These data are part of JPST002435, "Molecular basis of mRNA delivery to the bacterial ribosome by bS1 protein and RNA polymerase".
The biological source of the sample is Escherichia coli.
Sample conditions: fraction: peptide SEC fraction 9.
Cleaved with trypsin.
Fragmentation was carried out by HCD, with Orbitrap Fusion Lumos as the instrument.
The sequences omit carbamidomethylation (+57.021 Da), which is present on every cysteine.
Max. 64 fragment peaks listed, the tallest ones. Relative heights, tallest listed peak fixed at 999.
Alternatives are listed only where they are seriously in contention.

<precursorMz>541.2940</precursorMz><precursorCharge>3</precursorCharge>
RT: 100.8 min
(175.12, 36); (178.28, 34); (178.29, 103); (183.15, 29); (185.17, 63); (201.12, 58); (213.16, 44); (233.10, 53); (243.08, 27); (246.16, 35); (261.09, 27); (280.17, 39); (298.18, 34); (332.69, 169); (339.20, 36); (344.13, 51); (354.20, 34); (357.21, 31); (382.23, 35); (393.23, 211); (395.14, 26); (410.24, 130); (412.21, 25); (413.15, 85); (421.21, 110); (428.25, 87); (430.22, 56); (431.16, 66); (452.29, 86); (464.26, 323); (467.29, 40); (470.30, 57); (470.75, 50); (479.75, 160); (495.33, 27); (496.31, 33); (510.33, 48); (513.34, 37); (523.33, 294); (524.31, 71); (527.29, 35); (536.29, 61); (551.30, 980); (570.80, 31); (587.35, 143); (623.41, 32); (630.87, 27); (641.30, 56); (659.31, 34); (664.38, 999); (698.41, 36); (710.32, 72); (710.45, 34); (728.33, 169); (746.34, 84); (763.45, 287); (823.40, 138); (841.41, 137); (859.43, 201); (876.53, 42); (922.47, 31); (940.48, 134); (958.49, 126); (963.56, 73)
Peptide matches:
1. EMTSPLSLVISAFAR	confident, 99%
Elemental formula: C72H120N18O22S
Calculated mass: 1620.8545 Da
Mass error: +3.5 ppm
Explained intensity: 70%
Backbone bonds with an ion: 12 of 14
Precursor neutral mass: 1620.860 Da
Fragment annotation: [(175.12, "y1 +R"), (246.16, "y2 +A"), (393.23, "y3 +F"), (464.26, "y4 +A"), (551.30, "y5 +S"), (664.38, "y6 +I"), (332.69, "y6++"), (763.45, "y7 +V"), (382.23, "y7++"), (876.53, "y8 +L"), (963.56, "y9 +S"), (587.35, "y11++ +PL"), (630.87, "y12++ +S"), (261.09, "b2 +EM"), (659.31, "b6"), (746.34, "b7 +S"), (859.43, "b8 +L"), (958.49, "b9 +V"), (243.08, "b2-H2O"), (344.13, "b3-H2O"), (431.16, "b4-H2O"), (641.30, "b6-H2O"), (728.33, "b7-H2O"), (841.41, "b8-H2O"), (940.48, "b9-H2O"), (233.10, "a2"), (185.17, "internal LV-CO"), (201.12, "internal LS"), (213.16, "internal LV"), (280.17, "internal SPL-H2O"), (298.18, "internal SPL"), (510.33, "internal PLSLV"), (623.41, "internal PLSLVI")]